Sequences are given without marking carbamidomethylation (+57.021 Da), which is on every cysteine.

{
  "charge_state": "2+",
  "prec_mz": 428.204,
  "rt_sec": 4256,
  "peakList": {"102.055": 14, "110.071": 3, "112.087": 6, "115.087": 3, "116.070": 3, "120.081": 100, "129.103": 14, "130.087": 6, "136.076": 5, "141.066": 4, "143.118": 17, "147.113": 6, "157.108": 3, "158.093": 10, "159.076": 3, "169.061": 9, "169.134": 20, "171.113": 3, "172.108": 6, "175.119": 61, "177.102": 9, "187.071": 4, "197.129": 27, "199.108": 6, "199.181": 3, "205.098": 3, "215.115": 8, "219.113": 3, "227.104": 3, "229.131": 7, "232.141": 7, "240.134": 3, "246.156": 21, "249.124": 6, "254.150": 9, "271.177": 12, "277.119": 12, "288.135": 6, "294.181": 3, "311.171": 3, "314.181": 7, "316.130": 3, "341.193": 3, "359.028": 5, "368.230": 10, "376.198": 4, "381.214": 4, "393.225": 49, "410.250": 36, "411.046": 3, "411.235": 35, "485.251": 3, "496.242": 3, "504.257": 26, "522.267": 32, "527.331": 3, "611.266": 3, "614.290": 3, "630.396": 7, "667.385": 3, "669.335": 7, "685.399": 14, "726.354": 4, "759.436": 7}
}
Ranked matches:
- EGFEFAR [firm, 99%]
Elemental formula: C39H54N10O12
Calculated mass: 854.3923 Da
Share of listed intensity explained: 55%
Bond coverage: 6 of 6
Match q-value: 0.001
Observed mass: 854.393 Da
Order not shown by the fragments: none
Peak identities: 102.055 a1 | 112.087 R-NH3 immonium | 120.081 F immonium | 157.108 y1-H2O | 158.093 y1-NH3 | 159.076 a2 | 169.061 b2-H2O | 175.119 y1 | 177.102 GF-CO internal | 187.071 b2 | 205.098 GF internal | 219.113 FA internal | 229.131 y2-NH3 | 246.156 y2 | 249.124 FE-CO internal | 277.119 FE internal | 316.130 b3-H2O | 376.198 y3-NH3 | 393.225 y3 | 504.257 y4-H2O | 522.267 y4 | 669.335 y5 | 726.354 y6

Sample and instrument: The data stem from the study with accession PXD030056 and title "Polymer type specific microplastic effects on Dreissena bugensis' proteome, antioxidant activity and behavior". The sample originates from Dreissena rostriformis bugensis. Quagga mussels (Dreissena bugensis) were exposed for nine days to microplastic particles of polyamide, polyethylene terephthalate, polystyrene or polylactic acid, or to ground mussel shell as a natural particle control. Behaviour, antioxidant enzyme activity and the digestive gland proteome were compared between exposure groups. Experimental condition: material: digestive gland. Digestion of the proteins employed trypsin. Spectrometer: Q Exactive HF-X.